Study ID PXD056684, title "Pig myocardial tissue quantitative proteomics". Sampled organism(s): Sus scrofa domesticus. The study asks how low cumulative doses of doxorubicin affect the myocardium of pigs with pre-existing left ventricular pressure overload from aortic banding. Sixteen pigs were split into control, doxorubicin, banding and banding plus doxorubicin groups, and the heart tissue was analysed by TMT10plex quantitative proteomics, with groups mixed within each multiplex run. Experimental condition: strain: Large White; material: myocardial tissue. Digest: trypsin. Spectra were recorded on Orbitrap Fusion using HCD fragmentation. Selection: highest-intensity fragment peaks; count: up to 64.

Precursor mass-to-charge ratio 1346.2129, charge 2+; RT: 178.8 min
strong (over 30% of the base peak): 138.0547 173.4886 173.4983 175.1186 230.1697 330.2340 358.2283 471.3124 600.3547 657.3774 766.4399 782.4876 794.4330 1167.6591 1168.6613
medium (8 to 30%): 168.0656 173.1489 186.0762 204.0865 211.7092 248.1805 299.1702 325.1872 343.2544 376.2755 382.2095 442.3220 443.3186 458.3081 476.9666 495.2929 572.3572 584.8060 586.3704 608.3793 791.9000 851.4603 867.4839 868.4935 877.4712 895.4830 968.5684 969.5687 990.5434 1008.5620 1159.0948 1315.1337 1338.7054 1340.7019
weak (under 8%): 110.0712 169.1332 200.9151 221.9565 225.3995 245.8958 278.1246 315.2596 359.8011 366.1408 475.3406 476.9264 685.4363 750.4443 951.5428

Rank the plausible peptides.
* (+229.16)-QIEGHTIC(+57.02)ALGDGAAWPVQGLIR - 0.99

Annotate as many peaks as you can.
mz,ion
110.07,Imm-H
175.12,y1
230.17,intact tag
299.17,internal-QGL
325.19,internal-PVQ
330.23,a1
358.23,b1
382.21,internal-PVQG
443.32,a2
458.31,y4
471.31,b2
495.29,internal-PVQGL
572.36,a3
586.37,y5
600.35,b3
608.38,internal-PVQGLI
657.38,b4
685.44,y6
766.44,a5
782.49,y7
794.43,b5
867.48,a6
877.47,b6-H2O
895.48,b6
951.54,y8-NH3
968.57,y8
969.57,y8 iso1
1008.56,b7
1159.09,y22-NH3^2
1167.66,y11
1168.66,y11 iso1

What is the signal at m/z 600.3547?
m/z 600.3547 is due to b3, that is, the first 3 residues (QIE), charge 1+.

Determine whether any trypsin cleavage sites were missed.
It has none.

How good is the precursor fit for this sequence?
Error in ppm: -2.0 (calculated m/z 1346.2155).